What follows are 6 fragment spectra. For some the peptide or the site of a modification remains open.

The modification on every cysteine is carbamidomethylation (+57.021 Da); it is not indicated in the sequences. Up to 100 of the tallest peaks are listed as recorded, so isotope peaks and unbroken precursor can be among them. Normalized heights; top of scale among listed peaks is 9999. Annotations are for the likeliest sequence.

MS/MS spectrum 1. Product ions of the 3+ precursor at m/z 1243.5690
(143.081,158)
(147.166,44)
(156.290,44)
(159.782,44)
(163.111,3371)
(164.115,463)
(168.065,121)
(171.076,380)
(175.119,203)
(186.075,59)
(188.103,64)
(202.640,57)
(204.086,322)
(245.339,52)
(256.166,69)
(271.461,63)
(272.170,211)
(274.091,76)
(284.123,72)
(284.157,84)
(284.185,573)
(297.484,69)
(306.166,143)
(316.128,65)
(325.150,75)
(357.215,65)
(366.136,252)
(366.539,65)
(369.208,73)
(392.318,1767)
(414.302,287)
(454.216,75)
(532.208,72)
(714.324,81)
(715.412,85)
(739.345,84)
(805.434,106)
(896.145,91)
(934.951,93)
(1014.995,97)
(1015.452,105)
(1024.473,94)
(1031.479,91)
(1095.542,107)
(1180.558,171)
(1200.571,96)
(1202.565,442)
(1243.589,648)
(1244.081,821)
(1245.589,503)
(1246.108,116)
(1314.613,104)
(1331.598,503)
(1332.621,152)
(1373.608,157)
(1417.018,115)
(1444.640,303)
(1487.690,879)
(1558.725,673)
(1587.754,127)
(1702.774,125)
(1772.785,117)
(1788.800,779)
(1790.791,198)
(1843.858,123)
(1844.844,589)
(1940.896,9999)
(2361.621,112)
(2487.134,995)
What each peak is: y1 (175.119) | b2 (316.128) | b4 (532.208) | b12-NH3^2 (714.324) | y6 (715.412) | y10 (1202.565) | y11 (1331.598) | b11 (1373.608) | b12 (1444.640) | y13 (1487.690) | y14 (1558.725) | b15 (1788.800) | y17 (1843.858) | y18 (1940.896)
Top candidate: WEDTVEKDQELAQESPPGMAGVENEDEAELNLR
Reliability: fairly high
Calculated monoisotopic mass: 3727.6795 Da | Intensity explained: 49% | Species: Homo sapiens

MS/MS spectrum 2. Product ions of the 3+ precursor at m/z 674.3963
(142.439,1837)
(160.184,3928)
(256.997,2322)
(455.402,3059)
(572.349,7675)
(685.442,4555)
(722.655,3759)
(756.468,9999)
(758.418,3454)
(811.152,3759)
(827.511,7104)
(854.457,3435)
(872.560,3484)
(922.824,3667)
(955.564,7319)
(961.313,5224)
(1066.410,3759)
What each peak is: y5 (572.349) | y7 (756.468) | y8 (827.511) | b9 (854.457) | y9 (955.564)
Top candidate: ISLAGVEPSLVQAALGQLVR
Reliability: fairly high
Calculated monoisotopic mass: 2020.1681 Da | Intensity explained: 45% | Species: Homo sapiens

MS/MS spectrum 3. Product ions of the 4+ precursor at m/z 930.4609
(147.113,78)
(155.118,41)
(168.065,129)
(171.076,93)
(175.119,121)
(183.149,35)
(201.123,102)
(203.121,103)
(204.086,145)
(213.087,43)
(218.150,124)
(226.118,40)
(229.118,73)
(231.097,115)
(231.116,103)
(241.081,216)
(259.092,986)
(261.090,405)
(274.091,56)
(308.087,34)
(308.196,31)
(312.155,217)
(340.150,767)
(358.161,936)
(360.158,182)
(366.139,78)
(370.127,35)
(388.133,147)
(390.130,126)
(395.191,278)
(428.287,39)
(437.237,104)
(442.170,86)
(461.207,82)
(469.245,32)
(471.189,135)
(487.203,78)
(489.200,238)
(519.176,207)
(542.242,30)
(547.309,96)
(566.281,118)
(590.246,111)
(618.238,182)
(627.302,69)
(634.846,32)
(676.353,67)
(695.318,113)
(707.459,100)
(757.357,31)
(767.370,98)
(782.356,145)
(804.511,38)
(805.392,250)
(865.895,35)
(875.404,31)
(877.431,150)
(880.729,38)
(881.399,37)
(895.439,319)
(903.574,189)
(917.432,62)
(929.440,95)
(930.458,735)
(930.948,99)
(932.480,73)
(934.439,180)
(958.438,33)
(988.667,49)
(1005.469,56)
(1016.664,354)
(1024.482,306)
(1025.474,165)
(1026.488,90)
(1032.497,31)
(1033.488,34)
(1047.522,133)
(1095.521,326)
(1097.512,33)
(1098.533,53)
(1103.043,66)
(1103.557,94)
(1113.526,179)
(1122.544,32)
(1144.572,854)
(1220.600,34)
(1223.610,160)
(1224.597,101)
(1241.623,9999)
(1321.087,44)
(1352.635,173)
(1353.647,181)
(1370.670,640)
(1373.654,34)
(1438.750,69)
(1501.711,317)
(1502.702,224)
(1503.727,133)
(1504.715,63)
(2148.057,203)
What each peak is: y1 (175.119) | b7 (707.459) | y7 (767.370) | b8 (804.511) | y8-H2O (877.431) | y8 (895.439) | b9 (903.574) | precursor^4 (930.458) | a10 (988.667) | b10 (1016.664) | y9 (1032.497) | b29^3 (1047.522)
Top candidate: RPGIIVAPVLPGAYQQSHSQGYGYM[+15.9949]HQTSVSSMR
Reliability: low

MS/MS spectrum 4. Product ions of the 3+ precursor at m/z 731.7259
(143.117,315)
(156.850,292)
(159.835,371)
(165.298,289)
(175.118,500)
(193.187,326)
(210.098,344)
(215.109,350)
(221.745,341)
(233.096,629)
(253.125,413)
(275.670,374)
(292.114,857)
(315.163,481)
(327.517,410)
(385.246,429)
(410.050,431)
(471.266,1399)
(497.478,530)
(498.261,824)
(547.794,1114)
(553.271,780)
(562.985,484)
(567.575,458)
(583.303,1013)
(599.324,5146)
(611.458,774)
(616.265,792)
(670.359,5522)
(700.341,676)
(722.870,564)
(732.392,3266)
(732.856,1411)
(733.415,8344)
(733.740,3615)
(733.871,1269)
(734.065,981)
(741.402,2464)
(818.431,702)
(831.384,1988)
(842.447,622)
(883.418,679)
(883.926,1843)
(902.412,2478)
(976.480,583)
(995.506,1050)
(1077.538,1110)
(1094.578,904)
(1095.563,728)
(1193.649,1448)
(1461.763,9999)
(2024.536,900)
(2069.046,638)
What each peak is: y1 (175.118) | y4 (471.266) | b9^2 (498.261) | b10^2 (547.794) | y6 (599.324) | y7 (670.359) | y8 (741.402) | y9 (842.447) | b9 (995.506) | b10-NH3 (1077.538) | b10 (1094.578) | b11 (1193.649)
Top candidate: VVEGPREVEVVASTAAGAPAQR
Reliability: fairly high
Calculated monoisotopic mass: 2192.1549 Da | Intensity explained: 30% | Species: Homo sapiens

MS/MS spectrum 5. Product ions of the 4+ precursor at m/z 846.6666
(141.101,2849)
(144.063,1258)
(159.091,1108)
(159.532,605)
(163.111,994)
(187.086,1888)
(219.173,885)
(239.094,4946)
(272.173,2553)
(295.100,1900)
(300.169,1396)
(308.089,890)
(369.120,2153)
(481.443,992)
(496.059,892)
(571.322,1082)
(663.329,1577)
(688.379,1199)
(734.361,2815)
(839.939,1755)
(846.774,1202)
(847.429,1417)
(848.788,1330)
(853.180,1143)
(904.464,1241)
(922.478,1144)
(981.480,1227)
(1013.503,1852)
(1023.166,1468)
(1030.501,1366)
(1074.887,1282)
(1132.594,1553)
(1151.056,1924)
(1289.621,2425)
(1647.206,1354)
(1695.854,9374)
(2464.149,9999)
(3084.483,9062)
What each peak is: immonium W (159.091) | a2 (272.173) | b2 (300.169) | y6 (663.329) | y7 (734.361) | y9 (904.464) | y11 (1132.594) | y21^2 (1151.056) | y22 (2464.149) | y28 (3084.483)
Top candidate: LWSGYSLLYFEGQEKAHNQDLGLAGSCLAR
Reliability: low

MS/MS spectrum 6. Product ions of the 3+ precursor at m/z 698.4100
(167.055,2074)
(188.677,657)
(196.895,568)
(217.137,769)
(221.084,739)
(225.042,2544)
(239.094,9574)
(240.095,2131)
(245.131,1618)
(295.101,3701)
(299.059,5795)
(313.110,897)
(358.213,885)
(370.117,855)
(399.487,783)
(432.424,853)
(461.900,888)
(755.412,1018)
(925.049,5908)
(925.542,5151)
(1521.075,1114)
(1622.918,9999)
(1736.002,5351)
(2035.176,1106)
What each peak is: a2 (217.137) | b2 (245.131) | b3 (358.213) | y13^2 (755.412) | y16^2 (925.049) | y14 (1622.918) | y15 (1736.002)
Top candidate: LMLLLEVISGERLPKPER
Reliability: low

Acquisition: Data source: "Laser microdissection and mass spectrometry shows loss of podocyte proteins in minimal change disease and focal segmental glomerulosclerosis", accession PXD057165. Taxonomy: Homo sapiens. The protein sample was treated with trypsin for digestion. The mass spectrometer used for acquisition was Q Exactive.